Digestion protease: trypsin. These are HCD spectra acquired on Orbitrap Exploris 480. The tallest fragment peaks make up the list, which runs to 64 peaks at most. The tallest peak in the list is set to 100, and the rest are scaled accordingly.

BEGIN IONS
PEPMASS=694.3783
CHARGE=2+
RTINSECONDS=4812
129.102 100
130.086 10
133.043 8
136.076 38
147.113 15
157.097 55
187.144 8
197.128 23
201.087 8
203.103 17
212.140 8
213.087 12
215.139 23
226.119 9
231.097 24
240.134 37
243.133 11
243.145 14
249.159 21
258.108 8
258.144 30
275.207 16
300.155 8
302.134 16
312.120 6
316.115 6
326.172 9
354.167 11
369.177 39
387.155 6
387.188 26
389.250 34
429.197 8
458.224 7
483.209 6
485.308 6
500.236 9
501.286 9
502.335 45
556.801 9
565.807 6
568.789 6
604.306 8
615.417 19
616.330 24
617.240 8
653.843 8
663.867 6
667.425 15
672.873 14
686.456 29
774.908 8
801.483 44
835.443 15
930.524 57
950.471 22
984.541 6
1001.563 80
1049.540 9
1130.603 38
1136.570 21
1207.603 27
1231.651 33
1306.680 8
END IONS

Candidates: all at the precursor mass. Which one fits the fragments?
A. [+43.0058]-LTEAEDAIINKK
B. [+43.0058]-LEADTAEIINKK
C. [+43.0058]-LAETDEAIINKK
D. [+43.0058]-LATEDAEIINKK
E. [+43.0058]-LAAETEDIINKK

A.

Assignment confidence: 90%
What each peak is: 129.102 -> a1, 130.086 -> y1-NH3, 147.113 -> y1, 157.097 -> b1, 201.087 -> EA internal, 203.103 -> TE-CO internal, 213.087 -> TE-H2O internal, 231.097 -> TE internal, 240.134 -> b2-H2O, 243.145 -> NK internal, 258.144 -> b2, 275.207 -> y2, 300.155 -> DAI internal, 302.134 -> TEA internal, 316.115 -> AED internal, 369.177 -> b3-H2O, 387.188 -> b3, 389.250 -> y3, 429.197 -> EDAI internal, 458.224 -> b4, 485.308 -> y4-NH3, 501.286 -> y9++, 502.335 -> y4, 556.801 -> y10-H2O++, 565.807 -> y10++, 615.417 -> y5, 616.330 -> y11++, 686.456 -> y6, 801.483 -> y7, 930.524 -> y8, 984.541 -> y9-NH3, 1001.563 -> y9, 1130.603 -> y10, 1231.651 -> y11